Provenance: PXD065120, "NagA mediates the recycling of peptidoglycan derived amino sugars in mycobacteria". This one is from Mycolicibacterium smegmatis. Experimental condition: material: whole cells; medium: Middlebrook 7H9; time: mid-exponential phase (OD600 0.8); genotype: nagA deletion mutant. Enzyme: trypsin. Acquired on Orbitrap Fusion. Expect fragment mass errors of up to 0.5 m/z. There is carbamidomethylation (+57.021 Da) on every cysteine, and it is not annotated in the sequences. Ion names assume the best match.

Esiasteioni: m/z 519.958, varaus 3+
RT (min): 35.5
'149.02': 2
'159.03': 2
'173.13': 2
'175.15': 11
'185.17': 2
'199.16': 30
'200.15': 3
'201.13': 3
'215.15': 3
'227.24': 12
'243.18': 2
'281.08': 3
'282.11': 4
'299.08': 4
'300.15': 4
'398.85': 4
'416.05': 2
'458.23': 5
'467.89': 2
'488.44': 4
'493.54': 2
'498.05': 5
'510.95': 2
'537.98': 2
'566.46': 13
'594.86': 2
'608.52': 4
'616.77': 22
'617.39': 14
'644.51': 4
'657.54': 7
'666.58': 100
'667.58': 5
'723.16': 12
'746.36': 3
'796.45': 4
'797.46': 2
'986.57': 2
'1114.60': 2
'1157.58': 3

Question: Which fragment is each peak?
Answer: 175.15: y1 +R, 488.44: y4 +ALE, 617.39: y5 +E, 746.36: y6 +E, 566.46: y10++, 616.77: y11++ +T, 666.58: y12++ +V, 723.16: y13++ +I, 227.24: b2 +LI, 1114.60: y10-NH3, 657.54: y12-H2O++, 199.16: a2

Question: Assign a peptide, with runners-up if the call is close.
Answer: LIVTGATREEALER
Confidence: 0.99

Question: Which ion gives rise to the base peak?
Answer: The ion y12++ gives the peak at m/z 666.58; it corresponds to the last 12 residues (VTGATREEALER), charge 2+.